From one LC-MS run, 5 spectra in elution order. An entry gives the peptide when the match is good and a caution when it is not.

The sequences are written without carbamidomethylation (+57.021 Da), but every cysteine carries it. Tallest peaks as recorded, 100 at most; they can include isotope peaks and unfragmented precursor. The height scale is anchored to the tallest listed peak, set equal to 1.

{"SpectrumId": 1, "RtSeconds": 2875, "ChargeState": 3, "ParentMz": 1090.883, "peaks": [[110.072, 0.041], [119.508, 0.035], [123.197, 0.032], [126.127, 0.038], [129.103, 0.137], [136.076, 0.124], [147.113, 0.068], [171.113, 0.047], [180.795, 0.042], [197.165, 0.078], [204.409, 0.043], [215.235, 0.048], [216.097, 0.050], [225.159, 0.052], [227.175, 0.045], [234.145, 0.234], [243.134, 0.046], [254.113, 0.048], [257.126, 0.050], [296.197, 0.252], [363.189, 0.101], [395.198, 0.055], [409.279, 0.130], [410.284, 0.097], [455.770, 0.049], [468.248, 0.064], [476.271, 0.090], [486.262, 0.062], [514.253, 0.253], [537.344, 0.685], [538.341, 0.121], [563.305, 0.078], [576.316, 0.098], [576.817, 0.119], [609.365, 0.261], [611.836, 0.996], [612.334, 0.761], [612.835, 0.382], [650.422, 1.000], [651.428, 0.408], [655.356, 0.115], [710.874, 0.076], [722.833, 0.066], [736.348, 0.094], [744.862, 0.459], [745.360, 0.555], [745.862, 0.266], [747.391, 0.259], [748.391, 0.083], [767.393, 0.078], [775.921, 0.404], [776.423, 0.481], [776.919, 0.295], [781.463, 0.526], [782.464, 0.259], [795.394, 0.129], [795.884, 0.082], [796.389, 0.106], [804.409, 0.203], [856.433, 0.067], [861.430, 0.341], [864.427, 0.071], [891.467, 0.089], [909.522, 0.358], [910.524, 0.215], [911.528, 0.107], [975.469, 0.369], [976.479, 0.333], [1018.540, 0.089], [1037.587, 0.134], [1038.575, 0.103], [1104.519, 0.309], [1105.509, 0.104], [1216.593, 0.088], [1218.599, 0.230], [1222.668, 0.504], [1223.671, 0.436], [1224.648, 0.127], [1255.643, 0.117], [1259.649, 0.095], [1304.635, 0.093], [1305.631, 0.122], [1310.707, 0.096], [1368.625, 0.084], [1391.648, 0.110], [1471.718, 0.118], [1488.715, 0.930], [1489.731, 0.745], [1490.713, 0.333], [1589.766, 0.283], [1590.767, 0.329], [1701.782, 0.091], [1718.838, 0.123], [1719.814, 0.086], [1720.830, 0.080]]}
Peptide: [+42.0106]-LAALQLMQQNASQLETPSSLENGGPSSLESK
Est. probability: 99%
Matched intensity: 32%
Taxon: Homo sapiens
Annotation:
- y1-18, 129.103
- y1, 147.113
- y2, 234.145
- y3, 363.189
- y4, 476.271
- internal PSSLE, 514.253
- y5, 563.305
- y15-17^2+, 736.348
- y15^2+, 744.862
- y15^2+ M+1, 745.360
- y15^2+ M+2, 745.862
- y7, 747.391
- y7 M+1, 748.391
- y16^2+, 795.394
- y8, 804.409
- y9, 861.430
- y10, 975.469
- y10 M+1, 976.479
- y11, 1104.519
- b11, 1224.648
- y13, 1304.635
- y13 M+1, 1305.631
- y15, 1488.715
- y16, 1589.766
- y16 M+1, 1590.767
- y17-17, 1701.782

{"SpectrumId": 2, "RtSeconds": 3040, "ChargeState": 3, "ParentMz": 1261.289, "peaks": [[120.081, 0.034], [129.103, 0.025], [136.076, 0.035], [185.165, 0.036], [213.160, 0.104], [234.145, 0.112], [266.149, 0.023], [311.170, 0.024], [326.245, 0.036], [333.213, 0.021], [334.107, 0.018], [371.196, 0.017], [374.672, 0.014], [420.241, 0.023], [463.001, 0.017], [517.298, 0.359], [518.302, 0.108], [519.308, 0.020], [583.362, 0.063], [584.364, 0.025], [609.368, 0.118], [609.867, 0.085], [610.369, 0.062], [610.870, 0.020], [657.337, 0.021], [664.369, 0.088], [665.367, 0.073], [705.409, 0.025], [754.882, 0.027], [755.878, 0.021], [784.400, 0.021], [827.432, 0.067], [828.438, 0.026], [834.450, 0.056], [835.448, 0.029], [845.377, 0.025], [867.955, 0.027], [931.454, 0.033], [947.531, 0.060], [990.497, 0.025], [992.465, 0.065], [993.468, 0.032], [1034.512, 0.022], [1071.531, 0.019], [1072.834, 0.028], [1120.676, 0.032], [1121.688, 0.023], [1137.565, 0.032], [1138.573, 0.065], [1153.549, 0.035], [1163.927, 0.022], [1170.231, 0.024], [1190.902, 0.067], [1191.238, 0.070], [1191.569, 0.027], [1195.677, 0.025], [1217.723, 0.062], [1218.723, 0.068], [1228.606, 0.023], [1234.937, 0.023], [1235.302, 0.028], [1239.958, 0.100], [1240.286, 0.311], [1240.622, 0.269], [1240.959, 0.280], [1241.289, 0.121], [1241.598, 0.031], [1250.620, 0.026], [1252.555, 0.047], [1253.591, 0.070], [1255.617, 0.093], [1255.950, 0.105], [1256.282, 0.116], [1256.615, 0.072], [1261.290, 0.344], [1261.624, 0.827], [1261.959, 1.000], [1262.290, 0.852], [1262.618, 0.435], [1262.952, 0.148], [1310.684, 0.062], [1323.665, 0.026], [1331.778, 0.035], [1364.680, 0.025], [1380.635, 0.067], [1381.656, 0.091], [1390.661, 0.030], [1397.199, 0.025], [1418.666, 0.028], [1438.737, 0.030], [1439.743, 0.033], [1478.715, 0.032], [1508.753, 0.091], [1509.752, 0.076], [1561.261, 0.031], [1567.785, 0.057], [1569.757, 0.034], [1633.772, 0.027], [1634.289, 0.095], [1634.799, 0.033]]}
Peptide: IVIAGNHELTFDQEFM[+15.9949]ADLIKQDFYYFPSVSK
Est. probability: 99%
Matched intensity: 71%
Taxon: Homo sapiens
Annotation:
- immonium F, 120.081
- y1-18, 129.103
- immonium Y, 136.076
- a2, 185.165
- b2, 213.160
- y2, 234.145
- b3, 326.245
- y3, 333.213
- internal M[+15.9949]AD, 334.107
- internal PSVS, 371.196
- y4, 420.241
- y5, 517.298
- y5 M+1, 518.302
- y5 M+2, 519.308
- y6, 664.369
- y6 M+1, 665.367
- b7, 705.409
- y12^2+, 754.882
- b14^2+, 784.400
- y7, 827.432
- y7 M+1, 828.438
- b8, 834.450
- b8 M+1, 835.448
- y14^2+, 867.955
- b16^2+, 931.454
- b9, 947.531
- y8, 990.497
- y17^2+, 1034.512
- y9, 1137.565
- parent-64^3+, 1239.958
- parent-64^3+ M+1, 1240.286
- parent-64^3+ M+2, 1240.622
- parent-64^3+ M+3, 1240.959
- parent-17^3+, 1255.617
- parent-17^3+ M+1, 1255.950
- parent-17^3+ M+2, 1256.282
- parent-17^3+ M+3, 1256.615
- parent^3+, 1261.290
- parent^3+ M+1, 1261.624
- parent^3+ M+2, 1261.959
- parent^3+ M+3, 1262.290
- b12, 1310.684
- y11, 1380.635
- b13, 1438.737
- b13 M+1, 1439.743
- y12, 1508.753
- y12 M+1, 1509.752
- b14, 1567.785

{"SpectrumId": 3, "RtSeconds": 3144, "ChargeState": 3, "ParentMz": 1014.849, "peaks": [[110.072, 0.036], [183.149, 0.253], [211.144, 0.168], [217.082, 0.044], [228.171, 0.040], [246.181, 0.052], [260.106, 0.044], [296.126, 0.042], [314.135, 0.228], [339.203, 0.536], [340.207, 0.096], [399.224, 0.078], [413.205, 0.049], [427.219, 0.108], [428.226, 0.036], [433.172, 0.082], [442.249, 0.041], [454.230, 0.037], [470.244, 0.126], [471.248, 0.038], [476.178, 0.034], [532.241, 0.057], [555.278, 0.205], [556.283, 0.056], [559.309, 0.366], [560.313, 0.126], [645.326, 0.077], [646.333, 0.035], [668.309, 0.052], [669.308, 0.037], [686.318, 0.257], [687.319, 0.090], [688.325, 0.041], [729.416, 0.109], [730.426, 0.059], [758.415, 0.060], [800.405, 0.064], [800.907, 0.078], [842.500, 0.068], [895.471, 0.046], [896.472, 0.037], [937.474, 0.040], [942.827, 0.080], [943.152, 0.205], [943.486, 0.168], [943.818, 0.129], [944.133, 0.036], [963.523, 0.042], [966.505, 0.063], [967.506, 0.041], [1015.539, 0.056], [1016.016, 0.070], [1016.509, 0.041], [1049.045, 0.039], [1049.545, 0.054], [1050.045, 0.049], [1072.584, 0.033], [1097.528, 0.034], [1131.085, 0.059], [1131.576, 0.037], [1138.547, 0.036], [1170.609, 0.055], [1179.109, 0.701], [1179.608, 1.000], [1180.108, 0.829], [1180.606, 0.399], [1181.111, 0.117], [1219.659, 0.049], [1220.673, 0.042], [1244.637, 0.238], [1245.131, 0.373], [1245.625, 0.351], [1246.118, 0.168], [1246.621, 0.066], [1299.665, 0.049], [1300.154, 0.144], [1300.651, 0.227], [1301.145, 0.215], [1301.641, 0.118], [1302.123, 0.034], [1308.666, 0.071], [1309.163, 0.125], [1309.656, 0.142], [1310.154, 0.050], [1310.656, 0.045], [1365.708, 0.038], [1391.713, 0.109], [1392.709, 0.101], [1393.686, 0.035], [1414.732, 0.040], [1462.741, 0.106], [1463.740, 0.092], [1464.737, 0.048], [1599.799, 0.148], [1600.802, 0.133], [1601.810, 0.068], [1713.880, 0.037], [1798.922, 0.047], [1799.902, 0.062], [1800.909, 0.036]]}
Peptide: TDPIQMPYGDVLIHAGDFTELGLPSEVK
Est. probability: 99%
Matched intensity: 83%
Taxon: Homo sapiens
Annotation:
- immonium H, 110.072
- internal PI-28, 183.149
- internal PI, 211.144
- b2, 217.082
- y2-18, 228.171
- y2, 246.181
- internal QM, 260.106
- b3-18, 296.126
- b3, 314.135
- internal PIQ, 339.203
- internal PIQ M+1, 340.207
- a4, 399.224
- internal PSEV, 413.205
- b4, 427.219
- b4 M+1, 428.226
- internal PYGD, 433.172
- internal DPIQ, 454.230
- internal PIQM, 470.244
- internal PIQM M+1, 471.248
- internal PYGDV, 532.241
- b5, 555.278
- b5 M+1, 556.283
- y5, 559.309
- y5 M+1, 560.313
- internal PYGDVL, 645.326
- internal PYGDVL M+1, 646.333
- b6-18, 668.309
- b6-18 M+1, 669.308
- b6, 686.318
- b6 M+1, 687.319
- b6 M+2, 688.325
- y7, 729.416
- y7 M+1, 730.426
- y15^2+, 800.405
- y15^2+ M+1, 800.907
- y8, 842.500
- y20^2+, 1049.045
- y20^2+ M+1, 1049.545
- y20^2+ M+2, 1050.045
- y10, 1072.584
- y22^2+, 1179.109
- y22^2+ M+1, 1179.608
- y22^2+ M+2, 1180.108
- y22^2+ M+3, 1180.606
- y11, 1219.659
- y23^2+, 1244.637
- y23^2+ M+1, 1245.131
- y23^2+ M+2, 1245.625
- y23^2+ M+3, 1246.118
- y24-17^2+, 1300.154
- y24-17^2+ M+1, 1300.651
- y24-17^2+ M+2, 1301.145
- y24-17^2+ M+3, 1301.641
- y24^2+, 1308.666
- y24^2+ M+1, 1309.163
- y24^2+ M+2, 1309.656
- y24^2+ M+3, 1310.154
- y13, 1391.713
- y13 M+1, 1392.709
- y14, 1462.741
- y14 M+1, 1463.740
- y14 M+2, 1464.737
- y15, 1599.799
- y15 M+1, 1600.802
- y15 M+2, 1601.810

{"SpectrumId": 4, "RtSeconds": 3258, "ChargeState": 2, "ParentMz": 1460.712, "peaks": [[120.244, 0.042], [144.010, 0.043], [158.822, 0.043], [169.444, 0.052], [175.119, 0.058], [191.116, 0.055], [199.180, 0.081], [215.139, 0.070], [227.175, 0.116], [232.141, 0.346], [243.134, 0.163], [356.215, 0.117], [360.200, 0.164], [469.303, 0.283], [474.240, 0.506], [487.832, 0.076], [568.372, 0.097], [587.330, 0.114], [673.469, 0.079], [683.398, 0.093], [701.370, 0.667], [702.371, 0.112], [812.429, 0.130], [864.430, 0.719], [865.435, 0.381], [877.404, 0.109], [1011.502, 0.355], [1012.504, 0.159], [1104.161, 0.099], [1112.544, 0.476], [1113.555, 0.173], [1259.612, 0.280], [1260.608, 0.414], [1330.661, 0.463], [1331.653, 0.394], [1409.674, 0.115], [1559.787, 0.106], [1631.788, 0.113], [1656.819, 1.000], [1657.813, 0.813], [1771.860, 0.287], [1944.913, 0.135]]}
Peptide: LIIEVDEYSSNPTQAFTFYNINQGR selected as M+1
Est. probability: 90%
Matched intensity: 89%
Taxon: Homo sapiens
Annotation:
- y1, 175.119
- a2, 199.180
- internal IE-28, 215.139
- b2, 227.175
- y2, 232.141
- internal IE, 243.134
- y3, 360.200
- b4, 469.303
- y4, 474.240
- b5, 568.372
- y5, 587.330
- b6, 683.398
- y6, 701.370
- y6 M+1, 702.371
- b7, 812.429
- y7, 864.430
- y7 M+1, 865.435
- y15-17^2+, 877.404
- y8, 1011.502
- y8 M+1, 1012.504
- y9, 1112.544
- y9 M+1, 1113.555
- y10, 1259.612
- y10 M+1, 1260.608
- y11, 1330.661
- y11 M+1, 1331.653
- y13, 1559.787
- y14, 1656.819
- y14 M+1, 1657.813
- y17, 1944.913

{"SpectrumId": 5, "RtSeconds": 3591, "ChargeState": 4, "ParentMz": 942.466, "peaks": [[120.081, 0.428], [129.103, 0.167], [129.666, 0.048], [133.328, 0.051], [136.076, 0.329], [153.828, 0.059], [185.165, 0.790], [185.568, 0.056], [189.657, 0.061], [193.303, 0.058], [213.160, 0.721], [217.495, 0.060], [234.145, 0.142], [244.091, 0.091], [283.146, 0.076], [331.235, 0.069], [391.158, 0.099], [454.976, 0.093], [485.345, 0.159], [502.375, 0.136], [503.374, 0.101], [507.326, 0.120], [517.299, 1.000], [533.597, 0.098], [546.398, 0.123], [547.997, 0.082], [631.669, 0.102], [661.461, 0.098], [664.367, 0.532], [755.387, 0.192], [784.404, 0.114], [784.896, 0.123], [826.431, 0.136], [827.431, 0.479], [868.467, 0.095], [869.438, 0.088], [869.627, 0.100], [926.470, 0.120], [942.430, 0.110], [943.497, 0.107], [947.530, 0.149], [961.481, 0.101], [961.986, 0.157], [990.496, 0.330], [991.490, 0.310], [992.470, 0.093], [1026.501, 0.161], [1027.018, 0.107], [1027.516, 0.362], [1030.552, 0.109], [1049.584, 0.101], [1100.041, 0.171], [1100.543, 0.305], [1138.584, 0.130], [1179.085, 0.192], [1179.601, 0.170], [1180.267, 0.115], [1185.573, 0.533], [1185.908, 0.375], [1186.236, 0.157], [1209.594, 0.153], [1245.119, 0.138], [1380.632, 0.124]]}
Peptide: IVIAGNHELTFDQEFMADLIKQDFYYFPSVSK selected as M+1
Est. probability: 40%
Next best: IVIAGNHELTFDQEFMADLIKQ[+0.9840]DFYYFPSVSK, probability 25%; IVIAGNHELTFDQ[+0.9840]EFMADLIKQDFYYFPSVSK, probability 20%; another sequence or form, probability 15%
Taxon: Homo sapiens
Annotation (best match):
- immonium F, 120.081
- y1-18, 129.103
- immonium Y, 136.076
- a2, 185.165
- b2, 213.160
- y2, 234.145
- internal DQ, 244.091
- internal FDQ, 391.158
- y5, 517.299
- y6, 664.367
- y7, 827.431
- b9, 947.530
- y8, 990.496
- y17^2+, 1026.501
- y18^2+, 1100.041
- y18^2+ M+1, 1100.543
- y11, 1380.632

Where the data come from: The sample was sourced from Homo sapiens. Digestion protease: trypsin. Fragment ions were generated by HCD.